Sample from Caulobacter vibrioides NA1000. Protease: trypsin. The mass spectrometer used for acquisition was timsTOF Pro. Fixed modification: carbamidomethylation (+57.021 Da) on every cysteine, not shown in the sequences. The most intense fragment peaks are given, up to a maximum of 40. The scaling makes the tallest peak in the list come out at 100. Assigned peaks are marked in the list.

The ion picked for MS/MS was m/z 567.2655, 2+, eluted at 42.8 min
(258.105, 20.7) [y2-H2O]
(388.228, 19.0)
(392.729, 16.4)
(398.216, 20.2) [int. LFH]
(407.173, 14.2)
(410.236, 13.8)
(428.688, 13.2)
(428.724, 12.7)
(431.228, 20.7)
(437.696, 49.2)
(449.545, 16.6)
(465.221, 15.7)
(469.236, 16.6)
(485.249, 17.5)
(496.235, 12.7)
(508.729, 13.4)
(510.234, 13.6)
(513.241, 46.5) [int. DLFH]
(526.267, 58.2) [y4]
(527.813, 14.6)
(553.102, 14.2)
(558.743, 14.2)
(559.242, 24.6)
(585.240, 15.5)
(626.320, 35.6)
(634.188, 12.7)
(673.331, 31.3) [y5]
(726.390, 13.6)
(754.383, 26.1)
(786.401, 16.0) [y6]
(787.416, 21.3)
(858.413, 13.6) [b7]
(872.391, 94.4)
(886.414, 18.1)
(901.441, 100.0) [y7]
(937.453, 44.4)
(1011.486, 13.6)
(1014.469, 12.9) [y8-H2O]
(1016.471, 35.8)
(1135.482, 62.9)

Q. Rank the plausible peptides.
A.
#1 TMDLFHIQE	99%

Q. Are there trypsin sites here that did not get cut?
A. Missed cleavages: none.

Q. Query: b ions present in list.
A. b7.